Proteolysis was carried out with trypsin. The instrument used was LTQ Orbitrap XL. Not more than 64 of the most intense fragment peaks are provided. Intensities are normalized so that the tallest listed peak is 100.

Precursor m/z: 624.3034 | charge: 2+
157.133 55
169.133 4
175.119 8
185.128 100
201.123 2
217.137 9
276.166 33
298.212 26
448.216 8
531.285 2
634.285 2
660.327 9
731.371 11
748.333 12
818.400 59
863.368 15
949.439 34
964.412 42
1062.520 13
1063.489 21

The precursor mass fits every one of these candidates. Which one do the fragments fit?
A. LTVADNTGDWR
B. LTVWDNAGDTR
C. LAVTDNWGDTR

The answer is C. Counting the matched b and y ions gives 4 for A, 4 for B and 9 for C.

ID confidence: 0.99
Peaks accounted for: 175.119 is y1 | 276.166 is y2 | 448.216 is y4 | 634.285 is y5 | 748.333 is y6 | 863.368 is y7 | 964.412 is y8 | 1063.489 is y9 | 185.128 is b2 | 157.133 is a2 | 201.123 is int VT
Further peaks fit a co-eluting peptide: ALLMSAEEVQR [z=2] - 298.212 is b3 | 531.285 is y4 | 660.327 is y5 | 731.371 is y6 | 818.400 is y7 | 949.439 is y8 | 1062.520 is y9